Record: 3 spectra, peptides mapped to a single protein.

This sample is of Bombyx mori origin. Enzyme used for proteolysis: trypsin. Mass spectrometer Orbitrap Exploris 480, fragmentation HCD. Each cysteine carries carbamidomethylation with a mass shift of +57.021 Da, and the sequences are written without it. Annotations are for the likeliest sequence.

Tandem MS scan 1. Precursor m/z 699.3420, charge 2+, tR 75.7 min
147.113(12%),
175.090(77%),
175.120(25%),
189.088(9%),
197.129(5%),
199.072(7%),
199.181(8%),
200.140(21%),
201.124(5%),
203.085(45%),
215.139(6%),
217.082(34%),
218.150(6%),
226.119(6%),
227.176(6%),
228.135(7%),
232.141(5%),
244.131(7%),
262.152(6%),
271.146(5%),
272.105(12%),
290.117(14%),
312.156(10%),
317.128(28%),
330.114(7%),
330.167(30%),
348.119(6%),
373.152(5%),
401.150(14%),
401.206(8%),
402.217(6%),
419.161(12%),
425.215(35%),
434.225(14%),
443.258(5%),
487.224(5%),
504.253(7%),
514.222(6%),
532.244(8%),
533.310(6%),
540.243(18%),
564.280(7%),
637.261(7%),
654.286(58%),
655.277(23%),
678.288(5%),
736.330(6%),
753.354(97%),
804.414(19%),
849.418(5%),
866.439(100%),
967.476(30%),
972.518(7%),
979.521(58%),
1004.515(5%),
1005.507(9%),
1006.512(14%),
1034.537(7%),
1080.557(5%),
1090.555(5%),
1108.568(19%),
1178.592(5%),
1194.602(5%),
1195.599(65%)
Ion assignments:
175.120  y1 +R
262.152  y2 +S
425.215  y3 +Y
540.243  y4 +D
654.286  y5 +N
753.354  y6 +V
866.439  y7 +L
979.521  y8 +L
1108.568  y9 +E
1195.599  y10 +S
203.085  b2 +AM
290.117  b3 +S
419.161  b4 +E
532.244  b5 +L
637.261  y5-NH3
736.330  y6-NH3
849.418  y7-NH3
1090.555  y9-H2O
272.105  b3-H2O
401.150  b4-H2O
175.090  a2
504.253  a5
189.088  internal SE-CO
199.072  internal SE-H2O
199.181  internal LL-CO
217.082  internal SE
227.176  internal LL
312.156  internal SEL-H2O
330.167  internal SEL
Likeliest peptide: AMSELLVNDYSR
Assignment confidence: very strong, 99%

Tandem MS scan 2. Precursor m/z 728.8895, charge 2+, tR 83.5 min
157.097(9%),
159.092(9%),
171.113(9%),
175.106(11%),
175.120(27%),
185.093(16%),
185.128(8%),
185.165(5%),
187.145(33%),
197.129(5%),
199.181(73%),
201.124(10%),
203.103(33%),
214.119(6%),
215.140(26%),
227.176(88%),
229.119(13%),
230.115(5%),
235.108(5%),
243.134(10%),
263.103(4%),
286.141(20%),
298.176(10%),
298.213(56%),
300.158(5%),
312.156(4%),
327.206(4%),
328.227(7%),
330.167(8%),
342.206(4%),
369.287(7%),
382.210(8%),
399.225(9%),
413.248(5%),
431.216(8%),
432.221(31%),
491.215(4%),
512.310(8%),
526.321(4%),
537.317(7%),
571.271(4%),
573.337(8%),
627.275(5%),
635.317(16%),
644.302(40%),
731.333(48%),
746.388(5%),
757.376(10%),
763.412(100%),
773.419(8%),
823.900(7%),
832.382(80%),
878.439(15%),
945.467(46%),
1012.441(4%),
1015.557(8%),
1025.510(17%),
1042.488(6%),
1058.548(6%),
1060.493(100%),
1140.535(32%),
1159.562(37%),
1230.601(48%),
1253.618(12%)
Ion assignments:
175.120  y1 +R
432.221  y4 +AAD
644.302  y6 +PD
731.333  y7 +S
832.382  y8 +T
945.467  y9 +L
1060.493  y10 +D
1159.562  y11 +V
1230.601  y12 +A
227.176  b2 +LL
298.213  b3 +A
512.310  b5 +VD
627.275  y6-NH3
1042.488  y10-H2O
199.181  a2
157.097  internal SP-CO
171.113  internal AV
185.093  internal SP
185.128  internal LA
187.145  internal LT-CO
197.129  internal LT-H2O
201.124  internal DL-CO
215.140  internal LT
229.119  internal DL
286.141  internal AVD
312.156  internal DLT-H2O
330.167  internal DLT
399.225  internal LAVD
Likeliest peptide: LLAVDLTSPDAADR
Assignment confidence: very strong, 99%

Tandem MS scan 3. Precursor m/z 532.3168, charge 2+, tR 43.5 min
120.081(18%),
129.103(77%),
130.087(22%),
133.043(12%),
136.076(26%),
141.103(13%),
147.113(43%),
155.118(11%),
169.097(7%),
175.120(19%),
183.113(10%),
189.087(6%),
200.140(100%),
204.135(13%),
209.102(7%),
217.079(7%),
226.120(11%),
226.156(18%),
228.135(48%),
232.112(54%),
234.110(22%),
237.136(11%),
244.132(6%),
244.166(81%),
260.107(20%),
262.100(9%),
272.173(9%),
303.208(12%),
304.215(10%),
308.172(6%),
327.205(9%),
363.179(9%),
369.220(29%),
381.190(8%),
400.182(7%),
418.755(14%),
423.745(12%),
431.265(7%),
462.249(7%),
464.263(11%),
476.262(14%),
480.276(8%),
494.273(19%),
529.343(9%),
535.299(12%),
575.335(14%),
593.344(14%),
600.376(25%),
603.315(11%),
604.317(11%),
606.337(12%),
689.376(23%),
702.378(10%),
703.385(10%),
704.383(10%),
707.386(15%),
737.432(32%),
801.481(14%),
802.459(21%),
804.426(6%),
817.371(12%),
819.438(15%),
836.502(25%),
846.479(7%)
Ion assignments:
147.113  y1 +K
244.166  y2 +P
600.376  y6
737.432  y7 +H
369.220  y7 2+
836.502  y8 +V
418.755  y8 2+
228.135  b2 +NI
327.205  b3 +V
464.263  b4 +H
535.299  b5 +A
606.337  b6 +A
707.386  b7 +T
129.103  y1-H2O
130.087  y1-NH3
226.156  y2-H2O
689.376  b7-H2O
802.459  b8-H2O
200.140  a2
209.102  internal HA
226.120  internal AAT-H2O
237.136  internal VH
244.132  internal AAT
308.172  internal VHA
381.190  internal HAAT
Likeliest peptide: NIVHAATLPK
Assignment confidence: very strong, 99%

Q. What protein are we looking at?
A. NAD-dependent epimerase/dehydratase domain-containing protein (101738995, A0A8R1WKB9).

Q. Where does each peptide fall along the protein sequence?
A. LLAVDLTSPDAADR (50-63), AMSELLVNDYSR (148-159), NIVHAATLPK (222-231).

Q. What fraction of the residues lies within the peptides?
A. They cover 36 of 318 residues (11%).